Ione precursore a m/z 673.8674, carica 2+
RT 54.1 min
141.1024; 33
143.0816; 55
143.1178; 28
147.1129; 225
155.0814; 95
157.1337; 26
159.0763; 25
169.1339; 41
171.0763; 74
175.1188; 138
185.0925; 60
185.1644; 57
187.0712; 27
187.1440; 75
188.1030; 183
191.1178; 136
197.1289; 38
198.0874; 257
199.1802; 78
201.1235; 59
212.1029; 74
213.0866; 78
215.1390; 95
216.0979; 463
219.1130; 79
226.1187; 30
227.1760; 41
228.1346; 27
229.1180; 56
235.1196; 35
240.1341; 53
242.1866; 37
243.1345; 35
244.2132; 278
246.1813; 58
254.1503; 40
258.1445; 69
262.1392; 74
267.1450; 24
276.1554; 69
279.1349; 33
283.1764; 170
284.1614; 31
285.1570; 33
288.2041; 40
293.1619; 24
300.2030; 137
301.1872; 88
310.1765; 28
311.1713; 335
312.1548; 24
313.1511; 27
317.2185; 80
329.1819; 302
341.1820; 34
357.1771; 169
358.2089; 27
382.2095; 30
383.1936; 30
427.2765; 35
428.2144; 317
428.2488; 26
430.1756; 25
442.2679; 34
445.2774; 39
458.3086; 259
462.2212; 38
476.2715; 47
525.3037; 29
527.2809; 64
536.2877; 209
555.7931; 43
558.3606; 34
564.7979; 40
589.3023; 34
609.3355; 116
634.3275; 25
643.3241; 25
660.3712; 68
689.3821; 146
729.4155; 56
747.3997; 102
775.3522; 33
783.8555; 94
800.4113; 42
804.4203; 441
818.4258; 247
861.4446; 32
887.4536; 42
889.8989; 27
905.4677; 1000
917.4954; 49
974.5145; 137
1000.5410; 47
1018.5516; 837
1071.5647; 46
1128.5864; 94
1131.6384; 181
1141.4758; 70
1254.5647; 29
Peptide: NTIITGSSDGIIR
How sure: 0.99
Precursor mass error: +0.1 ppm
Share of listed intensity explained: 51%
Bond coverage: 9 of 12
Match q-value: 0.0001
From protein: WD repeat-containing protein (EHI_006060, C4M2P0)
Location: 241-253
Precursor neutral mass: 1345.720 Da
Ions assigned: 175.1188: y1, 288.2041: y2, 458.3086: y4, 660.3712: y6, 747.3997: y7, 804.4203: y8, 905.4677: y9, 1018.5516: y10, 1131.6384: y11, 216.0979: b2, 329.1819: b3, 442.2679: b4, 887.4536: y9-H2O, 1000.5410: y10-H2O, 198.0874: b2-H2O, 311.1713: b3-H2O, 312.1548: b3-NH3, 525.3037: b5-H2O, 188.1030: a2, 301.1872: a3, 159.0763: internal-TG, 187.1440: internal-TI-CO, 197.1289: internal-TI-H2O, 199.1802: internal-II-CO, 215.1390: internal-TI, 227.1760: internal-II

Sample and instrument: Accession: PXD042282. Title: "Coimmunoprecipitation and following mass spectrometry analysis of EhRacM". Source organism: Entamoeba histolytica HM-1:IMSS. Sample details: strain: HM-1:IMSS; material: trophozoites; genotype: HA-EhRacM overexpression; treatment: DSP crosslinking; medium: BIS medium; extract: anti-HA co-immunoprecipitation eluate. Digestion of the proteins employed trypsin. The spectra were recorded on Orbitrap Fusion Lumos.